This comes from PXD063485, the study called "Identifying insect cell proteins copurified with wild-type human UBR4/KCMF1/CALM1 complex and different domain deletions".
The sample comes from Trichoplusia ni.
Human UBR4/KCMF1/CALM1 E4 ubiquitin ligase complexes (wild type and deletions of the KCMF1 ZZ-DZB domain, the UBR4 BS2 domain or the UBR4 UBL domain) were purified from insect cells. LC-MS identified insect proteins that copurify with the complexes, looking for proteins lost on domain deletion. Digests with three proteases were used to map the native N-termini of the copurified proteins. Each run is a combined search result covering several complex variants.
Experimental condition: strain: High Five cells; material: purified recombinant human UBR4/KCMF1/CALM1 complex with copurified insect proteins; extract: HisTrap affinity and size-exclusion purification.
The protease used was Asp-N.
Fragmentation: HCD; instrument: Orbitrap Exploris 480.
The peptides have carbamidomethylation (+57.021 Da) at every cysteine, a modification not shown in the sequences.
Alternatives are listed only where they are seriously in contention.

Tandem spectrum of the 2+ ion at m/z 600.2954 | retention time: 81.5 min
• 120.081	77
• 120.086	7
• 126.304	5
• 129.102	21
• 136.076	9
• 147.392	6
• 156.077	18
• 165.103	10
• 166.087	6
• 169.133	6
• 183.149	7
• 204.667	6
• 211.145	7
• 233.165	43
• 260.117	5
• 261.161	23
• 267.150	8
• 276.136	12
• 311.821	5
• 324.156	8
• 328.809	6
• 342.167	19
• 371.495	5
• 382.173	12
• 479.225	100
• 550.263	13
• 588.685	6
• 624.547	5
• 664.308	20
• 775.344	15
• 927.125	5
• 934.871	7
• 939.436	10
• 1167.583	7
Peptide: IFFQNAPPEH (0.99)
PTMs: none; Elemental formula: C57H78N14O15; Precursor error: -0.7 ppm; Share of listed intensity explained: 68%; Backbone bonds with an ion: 6 of 9; Protein's organism: Trichoplusia ni; Neutral mass: 1198.576 Da; Peptide ends: one end was not made by the enzyme
What each peak is: 120.081 immonium F, 156.077 y1, 233.165 a2, 261.161 b2, 276.136 int FQ, 324.156 int PPE, 382.173 y3, 479.225 y4, 550.263 y5, 664.308 y6, 775.344 y7-NH3, 939.436 y8